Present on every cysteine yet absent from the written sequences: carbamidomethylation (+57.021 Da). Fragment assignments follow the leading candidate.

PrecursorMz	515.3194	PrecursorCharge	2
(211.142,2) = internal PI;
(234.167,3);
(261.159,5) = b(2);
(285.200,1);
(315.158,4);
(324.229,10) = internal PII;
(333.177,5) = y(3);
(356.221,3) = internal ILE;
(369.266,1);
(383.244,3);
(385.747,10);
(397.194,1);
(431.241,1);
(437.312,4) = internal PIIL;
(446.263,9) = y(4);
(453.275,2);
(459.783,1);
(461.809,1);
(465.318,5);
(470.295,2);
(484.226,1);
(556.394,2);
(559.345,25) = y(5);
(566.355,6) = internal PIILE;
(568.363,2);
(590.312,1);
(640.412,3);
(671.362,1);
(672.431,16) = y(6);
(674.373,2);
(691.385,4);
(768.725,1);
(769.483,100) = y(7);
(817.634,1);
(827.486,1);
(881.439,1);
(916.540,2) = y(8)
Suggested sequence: LFPIILEGK - near certain
Theoretical neutral mass: 1028.6270 Da; Error: -2.7 ppm; Bonds covered: 6 of 8; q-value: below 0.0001; Order taken from the database: E7-K9

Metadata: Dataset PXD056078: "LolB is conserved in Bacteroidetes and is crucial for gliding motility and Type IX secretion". The sample was prepared from Flavobacterium johnsoniae. Cleavage enzyme: trypsin. Acquired on timsTOF Pro.